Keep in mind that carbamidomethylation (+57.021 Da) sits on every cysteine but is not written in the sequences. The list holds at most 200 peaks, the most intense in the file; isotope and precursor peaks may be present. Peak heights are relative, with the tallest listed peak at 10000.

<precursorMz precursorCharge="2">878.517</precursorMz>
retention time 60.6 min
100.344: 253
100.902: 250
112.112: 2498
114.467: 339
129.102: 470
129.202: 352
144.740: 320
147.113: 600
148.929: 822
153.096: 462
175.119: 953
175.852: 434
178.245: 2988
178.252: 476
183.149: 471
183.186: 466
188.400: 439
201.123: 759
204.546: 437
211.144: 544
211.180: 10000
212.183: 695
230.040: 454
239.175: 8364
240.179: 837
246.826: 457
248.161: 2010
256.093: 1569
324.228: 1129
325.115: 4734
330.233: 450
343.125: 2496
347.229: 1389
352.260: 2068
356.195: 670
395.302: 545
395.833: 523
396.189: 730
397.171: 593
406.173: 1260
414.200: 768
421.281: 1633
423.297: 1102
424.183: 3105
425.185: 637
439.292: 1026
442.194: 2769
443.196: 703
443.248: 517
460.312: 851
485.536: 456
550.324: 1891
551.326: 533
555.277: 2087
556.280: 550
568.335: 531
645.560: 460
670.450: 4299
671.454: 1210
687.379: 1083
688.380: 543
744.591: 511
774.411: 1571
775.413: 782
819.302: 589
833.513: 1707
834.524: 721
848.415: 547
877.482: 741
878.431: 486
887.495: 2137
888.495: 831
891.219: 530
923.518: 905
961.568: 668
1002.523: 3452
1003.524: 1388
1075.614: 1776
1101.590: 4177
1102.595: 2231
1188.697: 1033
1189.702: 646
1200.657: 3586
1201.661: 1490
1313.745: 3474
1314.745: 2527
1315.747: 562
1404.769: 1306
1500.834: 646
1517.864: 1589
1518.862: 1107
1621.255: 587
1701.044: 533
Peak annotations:
129.102 → y(1)-18
147.113 → y(1)
183.149 → int PI-28
201.123 → int LS
211.144 → int PI
211.180 → a(2)
212.183 → a(2) 13C
239.175 → b(2)
240.179 → b(2) 13C
248.161 → y(2)
324.228 → int PIL
347.229 → y(3)
352.260 → b(3)
356.195 → int LNQ
406.173 → int NQY
421.281 → b(4)-18
423.297 → int PILV
439.292 → b(4)
443.248 → int ILSE
460.312 → y(4)
550.324 → b(5)-18
551.326 → b(5)-18 13C
568.335 → b(5)
670.450 → y(6)
671.454 → y(6) 13C
833.513 → y(7)
834.524 → y(7) 13C
923.518 → b(8)
961.568 → y(8)
1075.614 → y(9)
1188.697 → y(10)
1189.702 → y(10) 13C
1404.769 → y(12)
1500.834 → y(13)-17
1517.864 → y(13)
1518.862 → y(13) 13C
Candidate sequences: {"(+26)-VILSELNQYPILVTK": "85%", "other": "15%"}
Intensity explained: 45%
Cleavages seen: 12 of 14
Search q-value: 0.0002
Measured neutral mass: 1755.019 Da

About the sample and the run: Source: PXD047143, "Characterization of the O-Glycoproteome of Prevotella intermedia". The sample derives from Prevotella intermedia ATCC 25611 = DSM 20706. The sample: strain: ATCC 25611. The peptides result from digestion with trypsin. The mass spectrometer used for acquisition was Orbitrap Fusion Lumos.